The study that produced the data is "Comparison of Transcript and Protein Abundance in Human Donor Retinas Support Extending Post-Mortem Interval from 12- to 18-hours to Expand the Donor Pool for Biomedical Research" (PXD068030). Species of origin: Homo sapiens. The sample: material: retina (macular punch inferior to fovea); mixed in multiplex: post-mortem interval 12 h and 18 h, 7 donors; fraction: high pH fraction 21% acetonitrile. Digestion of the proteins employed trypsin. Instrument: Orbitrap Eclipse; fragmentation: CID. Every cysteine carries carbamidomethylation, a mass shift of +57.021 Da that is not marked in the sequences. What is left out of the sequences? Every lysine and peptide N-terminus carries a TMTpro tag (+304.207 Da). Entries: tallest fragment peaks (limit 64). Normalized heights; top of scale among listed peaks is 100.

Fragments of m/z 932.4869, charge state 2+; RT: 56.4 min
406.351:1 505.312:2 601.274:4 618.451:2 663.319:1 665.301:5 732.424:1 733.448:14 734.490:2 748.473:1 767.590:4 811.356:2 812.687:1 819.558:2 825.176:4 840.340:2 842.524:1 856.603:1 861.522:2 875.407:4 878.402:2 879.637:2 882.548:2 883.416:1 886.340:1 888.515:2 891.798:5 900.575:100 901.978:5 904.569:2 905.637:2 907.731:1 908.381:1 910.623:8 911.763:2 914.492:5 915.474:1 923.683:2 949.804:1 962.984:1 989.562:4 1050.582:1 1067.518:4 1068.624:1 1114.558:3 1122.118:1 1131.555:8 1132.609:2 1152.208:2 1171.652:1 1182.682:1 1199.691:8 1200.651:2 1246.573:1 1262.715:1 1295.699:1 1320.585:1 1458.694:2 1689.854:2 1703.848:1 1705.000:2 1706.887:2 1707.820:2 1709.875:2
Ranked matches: {"TVLDQQPIPMM[+15.9949]DR": "50%", "TVLDQQPIPM[+15.9949]MDR": "45%"}
Protein match: Rod cGMP-specific 3',5'-cyclic phosphodiesterase subunit beta (PDE6B, P35913)
Protein's organism: Homo sapiens
Identified fragments under the best match:
b2	505.312
y5-CH4SO	601.274
y5	665.301
b4	733.448
b5	861.522
y7	875.407
b6	989.562
b7-H2O	1068.624
y9	1131.555
b8-NH3	1182.682
b8	1199.691
y10	1246.573
y12	1458.694
b12	1689.854